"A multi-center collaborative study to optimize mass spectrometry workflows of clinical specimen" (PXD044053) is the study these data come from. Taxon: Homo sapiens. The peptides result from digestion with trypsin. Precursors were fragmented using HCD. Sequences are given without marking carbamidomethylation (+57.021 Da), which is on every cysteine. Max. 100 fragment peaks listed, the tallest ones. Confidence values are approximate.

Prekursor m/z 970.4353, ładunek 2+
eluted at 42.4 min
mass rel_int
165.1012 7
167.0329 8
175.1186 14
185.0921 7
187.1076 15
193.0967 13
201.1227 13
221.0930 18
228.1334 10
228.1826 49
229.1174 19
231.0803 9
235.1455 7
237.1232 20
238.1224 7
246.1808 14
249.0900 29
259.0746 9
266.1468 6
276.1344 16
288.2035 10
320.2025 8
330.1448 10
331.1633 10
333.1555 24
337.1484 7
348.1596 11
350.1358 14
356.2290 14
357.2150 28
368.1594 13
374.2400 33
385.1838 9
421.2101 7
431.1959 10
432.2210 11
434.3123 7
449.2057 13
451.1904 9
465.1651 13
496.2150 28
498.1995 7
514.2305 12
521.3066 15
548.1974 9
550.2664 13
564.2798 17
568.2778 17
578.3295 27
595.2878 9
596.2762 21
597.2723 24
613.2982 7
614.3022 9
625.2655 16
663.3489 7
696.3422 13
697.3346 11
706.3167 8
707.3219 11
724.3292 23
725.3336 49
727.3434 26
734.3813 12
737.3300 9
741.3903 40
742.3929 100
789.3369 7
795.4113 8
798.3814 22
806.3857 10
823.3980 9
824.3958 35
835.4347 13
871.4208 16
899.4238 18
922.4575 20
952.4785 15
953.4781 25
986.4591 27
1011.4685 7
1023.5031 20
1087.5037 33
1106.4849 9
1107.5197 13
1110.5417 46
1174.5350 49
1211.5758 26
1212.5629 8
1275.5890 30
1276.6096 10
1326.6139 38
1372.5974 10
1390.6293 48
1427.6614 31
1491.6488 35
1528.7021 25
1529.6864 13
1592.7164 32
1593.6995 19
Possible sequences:
1. VTM[+15.9949]TTDTSTSTAYM[+15.9949]ELR: 0.99
Mods: oxidation on M3 and oxidation on M14
Formula: C78H130N20O33S2
Calculated mass: 1938.8551 Da
Precursor error: +0.5 ppm
Share of listed intensity explained: 38%
Backbone bonds with an ion: 14 of 16
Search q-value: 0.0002
What each peak is:
y1	175.12
y2	288.20
y4	564.28
y5	727.34
y6	798.38
y7	899.42
y8	986.46
y9	1087.50
y10	1174.54
y11	1275.59
y12	1390.63
y13	1491.65
y14	1592.72
b2	201.12
b3	348.16
b4	449.21
y5-64	663.35
y6-64	734.38
y7-64	835.43
y8-64	922.46
y9-64	1023.50
y10-64	1110.54
y12-64	1326.61
y12-18	1372.60
y13-64	1427.66
y13-18^2	737.33
y14-64	1528.70
b3-18	330.14
b4-18	431.20
a4	421.21
internal TM[+15.9949]T	350.14
internal M[+15.9949]TTD	465.17